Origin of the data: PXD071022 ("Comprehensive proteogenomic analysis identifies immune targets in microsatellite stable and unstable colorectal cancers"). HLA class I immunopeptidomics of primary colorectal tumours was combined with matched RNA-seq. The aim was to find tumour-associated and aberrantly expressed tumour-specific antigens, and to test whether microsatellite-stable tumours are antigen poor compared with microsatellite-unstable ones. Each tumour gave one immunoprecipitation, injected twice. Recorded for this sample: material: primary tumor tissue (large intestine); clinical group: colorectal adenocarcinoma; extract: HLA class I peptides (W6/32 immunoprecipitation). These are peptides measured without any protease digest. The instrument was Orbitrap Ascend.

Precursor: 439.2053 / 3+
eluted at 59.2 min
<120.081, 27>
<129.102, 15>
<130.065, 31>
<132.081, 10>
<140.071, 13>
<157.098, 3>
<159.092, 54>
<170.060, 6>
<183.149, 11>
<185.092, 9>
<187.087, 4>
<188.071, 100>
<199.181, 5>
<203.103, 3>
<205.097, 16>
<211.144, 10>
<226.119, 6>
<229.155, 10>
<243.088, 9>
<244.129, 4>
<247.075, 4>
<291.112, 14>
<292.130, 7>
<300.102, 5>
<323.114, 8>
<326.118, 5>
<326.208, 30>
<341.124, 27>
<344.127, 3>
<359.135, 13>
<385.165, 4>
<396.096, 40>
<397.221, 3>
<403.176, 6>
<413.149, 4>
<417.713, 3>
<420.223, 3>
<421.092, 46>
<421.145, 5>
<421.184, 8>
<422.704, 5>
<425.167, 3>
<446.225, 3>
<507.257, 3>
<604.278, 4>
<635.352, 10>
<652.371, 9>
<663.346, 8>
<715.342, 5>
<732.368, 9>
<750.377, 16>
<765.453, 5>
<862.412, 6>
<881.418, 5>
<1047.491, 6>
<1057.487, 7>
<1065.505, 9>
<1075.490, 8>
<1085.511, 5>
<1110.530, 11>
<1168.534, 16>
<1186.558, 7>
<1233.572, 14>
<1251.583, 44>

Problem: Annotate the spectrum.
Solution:
  120.081 imm. F
  159.092 imm. W
  187.087 y1-H2O
  203.103 a2
  205.097 y1
  292.130 y2
  344.127 b3-H2O
  420.223 y7^2
  715.342 b6-H2O
  862.412 b7-H2O
  1085.511 y9
  1186.558 y10

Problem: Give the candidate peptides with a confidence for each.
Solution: ETMDKKFGSSW [near certain, 99%]

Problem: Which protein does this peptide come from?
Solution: Dynein axonemal light chain 4 (DNAL4, O96015), residues 59 to 69.

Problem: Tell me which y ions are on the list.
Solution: y1, y2, y7, y9 and y10.